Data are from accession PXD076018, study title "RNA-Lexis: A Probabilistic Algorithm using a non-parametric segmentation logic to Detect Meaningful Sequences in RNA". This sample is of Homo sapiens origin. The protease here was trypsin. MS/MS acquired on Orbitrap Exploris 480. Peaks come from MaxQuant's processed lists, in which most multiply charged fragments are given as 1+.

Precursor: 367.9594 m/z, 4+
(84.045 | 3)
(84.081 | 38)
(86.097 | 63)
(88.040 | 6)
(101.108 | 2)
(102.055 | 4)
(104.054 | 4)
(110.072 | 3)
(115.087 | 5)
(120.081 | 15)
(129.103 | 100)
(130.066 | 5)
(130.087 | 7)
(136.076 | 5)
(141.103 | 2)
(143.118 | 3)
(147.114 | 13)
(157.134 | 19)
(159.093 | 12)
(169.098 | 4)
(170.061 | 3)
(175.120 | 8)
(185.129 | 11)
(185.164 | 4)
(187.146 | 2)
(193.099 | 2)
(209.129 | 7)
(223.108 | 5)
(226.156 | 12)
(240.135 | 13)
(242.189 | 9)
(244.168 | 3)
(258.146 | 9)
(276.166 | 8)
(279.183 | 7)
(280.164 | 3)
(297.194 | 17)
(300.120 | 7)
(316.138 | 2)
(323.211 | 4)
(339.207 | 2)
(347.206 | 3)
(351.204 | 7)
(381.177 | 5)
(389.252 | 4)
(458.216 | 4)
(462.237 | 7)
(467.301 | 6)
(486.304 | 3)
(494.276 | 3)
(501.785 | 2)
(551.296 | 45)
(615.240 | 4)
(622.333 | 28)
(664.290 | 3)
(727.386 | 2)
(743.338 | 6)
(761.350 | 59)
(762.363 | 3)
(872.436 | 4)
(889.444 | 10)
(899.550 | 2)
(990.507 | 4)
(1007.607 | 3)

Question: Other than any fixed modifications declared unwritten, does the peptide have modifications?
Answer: No modification to report.

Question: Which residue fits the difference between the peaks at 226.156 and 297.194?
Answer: Between the peaks lies a gap of 71.038, matching alanine (A), for which the residue mass is 71.037.

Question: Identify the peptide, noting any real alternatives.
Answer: {"KPAAVLKPSDWEK": "99%"}

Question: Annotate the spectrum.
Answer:
147.114 y1
462.237 y3
664.290 y5
761.350 y6
381.177 y6 2+
889.444 y7
551.296 y9 2+
622.333 y11 2+
226.156 b2
297.194 b3
467.301 b5
1007.607 b10
129.103 y1-H2O
130.087 y1-NH3
258.146 y2-H2O
130.066 y2-NH3 2+
223.108 y3-NH3 2+
743.338 y6-H2O
209.129 b2-NH3
279.183 b3-H2O
280.164 b3-NH3
351.204 b4-NH3
101.108 a1
141.103 int(PA-CO)
169.098 int(PA)
240.135 int(PAA)
242.189 int(LK)
300.120 int(PSD)
615.240 int(PSDWE)
84.045 Imm-E-H2O
84.081 Imm-K-NH3
86.097 Imm-L/I
88.040 Imm-D
102.055 Imm-E
159.093 Imm-W

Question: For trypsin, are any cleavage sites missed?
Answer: None present.

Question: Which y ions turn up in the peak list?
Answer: y1, y3, y5, y6, y7, y9 and y11.

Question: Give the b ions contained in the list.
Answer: b2, b3, b5 and b10.